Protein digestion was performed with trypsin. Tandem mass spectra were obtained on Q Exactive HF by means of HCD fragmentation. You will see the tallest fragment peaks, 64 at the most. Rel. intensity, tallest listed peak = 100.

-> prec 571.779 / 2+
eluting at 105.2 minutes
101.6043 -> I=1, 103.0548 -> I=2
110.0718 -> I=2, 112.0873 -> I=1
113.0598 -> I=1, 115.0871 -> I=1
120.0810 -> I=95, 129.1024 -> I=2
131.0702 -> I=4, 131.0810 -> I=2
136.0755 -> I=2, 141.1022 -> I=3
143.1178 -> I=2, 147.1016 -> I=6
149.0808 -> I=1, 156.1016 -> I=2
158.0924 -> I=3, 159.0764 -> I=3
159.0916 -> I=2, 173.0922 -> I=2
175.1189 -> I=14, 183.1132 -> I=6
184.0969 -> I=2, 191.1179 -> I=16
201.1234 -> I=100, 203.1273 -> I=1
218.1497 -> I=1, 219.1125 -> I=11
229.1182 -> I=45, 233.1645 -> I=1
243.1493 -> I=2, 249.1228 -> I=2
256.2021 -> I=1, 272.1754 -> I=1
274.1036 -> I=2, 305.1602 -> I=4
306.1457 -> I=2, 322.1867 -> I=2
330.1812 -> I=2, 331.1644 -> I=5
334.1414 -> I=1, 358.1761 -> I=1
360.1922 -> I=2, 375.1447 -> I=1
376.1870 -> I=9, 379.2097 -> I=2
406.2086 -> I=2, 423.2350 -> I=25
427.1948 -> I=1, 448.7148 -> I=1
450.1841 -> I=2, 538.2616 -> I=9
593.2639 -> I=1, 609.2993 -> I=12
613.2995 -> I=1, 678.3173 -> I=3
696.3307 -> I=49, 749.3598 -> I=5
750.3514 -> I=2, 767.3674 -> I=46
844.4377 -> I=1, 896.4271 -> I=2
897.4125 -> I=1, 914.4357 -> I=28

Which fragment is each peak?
{"175.1189": "y1+ +R", "322.1867": "y2+ +F", "423.2350": "y3+ +T", "538.2616": "y4+ +D", "609.2993": "y5+ +A", "696.3307": "y6+ +S", "767.3674": "y7+ +A", "914.4357": "y8+ +F", "229.1182": "b2+ +DL", "376.1870": "b3+ +F", "158.0924": "y1-NH3+", "305.1602": "y2-NH3+", "406.2086": "y3-NH3+", "678.3173": "y6-H2O+", "749.3598": "y7-H2O+", "896.4271": "y8-H2O+", "897.4125": "y8-NH3+", "448.7148": "y8-H2O++", "358.1761": "b3-H2O+", "201.1234": "a2+", "131.0810": "internal AS-CO", "159.0764": "internal AS", "191.1179": "internal FA-CO", "219.1125": "internal FA", "249.1228": "internal TF", "274.1036": "internal SAD", "306.1457": "internal FAS", "112.0873": "imm. R-NH3", "120.0810": "imm. F"}

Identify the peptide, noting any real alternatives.
DLFASADTFR
Conf.: firm, 99%
Also possible: none found